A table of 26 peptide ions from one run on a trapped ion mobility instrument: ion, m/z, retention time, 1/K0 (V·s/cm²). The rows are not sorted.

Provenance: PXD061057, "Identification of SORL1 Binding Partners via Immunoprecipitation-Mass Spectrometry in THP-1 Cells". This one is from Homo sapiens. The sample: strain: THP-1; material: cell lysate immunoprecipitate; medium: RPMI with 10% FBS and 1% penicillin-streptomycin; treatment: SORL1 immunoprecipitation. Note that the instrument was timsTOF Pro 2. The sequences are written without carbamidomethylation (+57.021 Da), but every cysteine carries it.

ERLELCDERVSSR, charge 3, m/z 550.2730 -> 1/K0 0.824, RT 12.1 min
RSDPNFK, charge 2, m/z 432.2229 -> 1/K0 0.772, RT 4.2 min
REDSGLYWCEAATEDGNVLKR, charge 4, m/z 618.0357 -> 1/K0 0.857, RT 23.4 min
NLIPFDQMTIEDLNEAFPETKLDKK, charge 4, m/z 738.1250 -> 1/K0 0.902, RT 39.0 min
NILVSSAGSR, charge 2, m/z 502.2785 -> 1/K0 0.797, RT 12.3 min
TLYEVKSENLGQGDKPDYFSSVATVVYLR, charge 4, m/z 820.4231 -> 1/K0 1.052, RT 33.1 min
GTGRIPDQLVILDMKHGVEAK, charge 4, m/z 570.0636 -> 1/K0 0.852, RT 24.8 min
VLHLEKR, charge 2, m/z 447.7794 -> 1/K0 0.807, RT 6.5 min
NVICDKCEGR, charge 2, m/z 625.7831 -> 1/K0 0.916, RT 6.6 min
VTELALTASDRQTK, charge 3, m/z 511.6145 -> 1/K0 0.828, RT 13.5 min
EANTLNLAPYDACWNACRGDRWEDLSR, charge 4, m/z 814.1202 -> 1/K0 1.005, RT 29.2 min
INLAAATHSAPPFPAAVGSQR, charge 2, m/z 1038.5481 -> 1/K0 1.272, RT 25.3 min
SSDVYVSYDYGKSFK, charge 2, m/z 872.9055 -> 1/K0 1.159, RT 18.8 min
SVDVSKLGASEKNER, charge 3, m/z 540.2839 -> 1/K0 0.842, RT 10.3 min
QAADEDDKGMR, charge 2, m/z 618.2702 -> 1/K0 0.920, RT 4.9 min
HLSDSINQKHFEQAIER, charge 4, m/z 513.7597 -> 1/K0 0.844, RT 15.6 min
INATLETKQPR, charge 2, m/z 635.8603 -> 1/K0 0.952, RT 9.7 min
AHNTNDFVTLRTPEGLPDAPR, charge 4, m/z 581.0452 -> 1/K0 0.855, RT 23.6 min
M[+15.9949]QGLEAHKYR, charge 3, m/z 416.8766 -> 1/K0 0.738, RT 6.2 min
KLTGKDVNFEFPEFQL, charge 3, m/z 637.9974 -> 1/K0 0.808, RT 35.4 min
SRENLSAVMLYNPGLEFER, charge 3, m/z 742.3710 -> 1/K0 0.886, RT 32.2 min
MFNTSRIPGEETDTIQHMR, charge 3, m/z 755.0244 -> 1/K0 0.945, RT 20.4 min
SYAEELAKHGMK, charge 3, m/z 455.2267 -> 1/K0 0.738, RT 12.8 min
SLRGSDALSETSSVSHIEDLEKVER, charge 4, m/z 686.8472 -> 1/K0 0.952, RT 23.1 min
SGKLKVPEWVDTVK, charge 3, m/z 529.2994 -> 1/K0 0.842, RT 21.2 min
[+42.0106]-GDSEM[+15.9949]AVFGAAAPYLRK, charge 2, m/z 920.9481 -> 1/K0 1.157, RT 28.7 min